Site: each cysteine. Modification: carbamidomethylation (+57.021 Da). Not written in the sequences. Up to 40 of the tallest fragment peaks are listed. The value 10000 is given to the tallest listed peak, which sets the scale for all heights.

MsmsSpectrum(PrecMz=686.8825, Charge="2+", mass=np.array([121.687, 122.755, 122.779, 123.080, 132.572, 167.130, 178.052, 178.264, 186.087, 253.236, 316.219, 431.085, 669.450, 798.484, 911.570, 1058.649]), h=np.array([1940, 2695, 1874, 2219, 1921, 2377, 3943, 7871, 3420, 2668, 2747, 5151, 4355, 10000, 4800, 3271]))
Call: ANEFIEVGKPLR (very likely, 90%)
PTMs: none
Formula: C62H101N17O18
Theoretical neutral mass: 1371.7510 Da
Precursor error: -0.4 ppm
Explained intensity: 42%
Backbone bonds with an ion: 5 of 11
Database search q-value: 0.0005
Source protein: Eukaryotic translation initiation factor 3 subunit A (eIF3a, Q9VN25)
Location: 15-26
Species: Drosophila melanogaster
Precursor neutral mass: 1371.750 Da
Order not shown by the fragments: A1-N2, V7-R12
Identified fragments: {"y7": 798.48, "y8": 911.57, "y6": 669.45, "b2": 186.09, "y9": 1058.65}

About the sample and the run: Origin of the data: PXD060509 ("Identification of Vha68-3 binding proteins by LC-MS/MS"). The specimen is from Drosophila melanogaster. Sample conditions: strain: S2 cell line; material: cells; extract: anti-HA immunoprecipitate, in-gel digest. Peptides were produced with trypsin as the protease. What were the spectra measured on? Orbitrap Fusion Lumos. Where isotope peaks gave a fragment's charge, it was converted to its singly charged m/z.